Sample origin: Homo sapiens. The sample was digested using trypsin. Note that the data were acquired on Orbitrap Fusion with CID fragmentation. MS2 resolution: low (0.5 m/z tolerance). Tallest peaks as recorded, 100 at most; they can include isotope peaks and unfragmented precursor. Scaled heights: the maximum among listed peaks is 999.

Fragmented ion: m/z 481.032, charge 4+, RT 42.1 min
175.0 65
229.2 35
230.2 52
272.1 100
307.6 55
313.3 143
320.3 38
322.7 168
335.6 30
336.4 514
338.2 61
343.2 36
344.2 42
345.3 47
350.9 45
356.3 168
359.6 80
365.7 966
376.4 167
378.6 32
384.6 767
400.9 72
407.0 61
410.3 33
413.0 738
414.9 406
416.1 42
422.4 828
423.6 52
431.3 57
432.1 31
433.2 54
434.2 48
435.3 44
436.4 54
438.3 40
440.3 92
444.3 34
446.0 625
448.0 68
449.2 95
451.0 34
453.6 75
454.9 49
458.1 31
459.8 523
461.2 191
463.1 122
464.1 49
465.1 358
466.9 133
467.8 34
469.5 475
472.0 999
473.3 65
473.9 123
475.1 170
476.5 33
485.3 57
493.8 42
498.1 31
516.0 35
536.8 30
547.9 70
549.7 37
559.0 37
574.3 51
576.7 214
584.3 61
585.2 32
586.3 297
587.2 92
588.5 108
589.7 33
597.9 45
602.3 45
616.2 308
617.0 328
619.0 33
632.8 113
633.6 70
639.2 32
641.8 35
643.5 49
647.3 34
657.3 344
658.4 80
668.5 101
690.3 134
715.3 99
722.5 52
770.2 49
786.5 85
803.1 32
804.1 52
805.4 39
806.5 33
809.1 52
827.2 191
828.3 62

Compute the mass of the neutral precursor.
It comes to 1920.099 Da, via (m/z − 1.00728) × 4.

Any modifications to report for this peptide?
Yes: a TMT 6/10/11-plex tag on the N-terminus and a TMT 6/10/11-plex tag on K2.

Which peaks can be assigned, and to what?
- y1, 175.0
- y2, 338.2
- b1, 343.2
- b6 3+, 384.6
- b7 3+, 422.4
- b8 3+, 446.0
- y3, 485.3
- b6 2+, 576.7
- y4, 586.3
- y4 13C, 587.2
- b7 2+, 632.8
- y5, 657.3
- y5 13C, 658.4
- b8 2+, 668.5
- y7, 827.2
- y7 13C, 828.3

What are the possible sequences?
(tmt)-IK(tmt)QHEGLATFYR
Probability: 99%

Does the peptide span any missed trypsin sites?
1, C-terminal to K2.

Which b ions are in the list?
b1, b6, b7 and b8.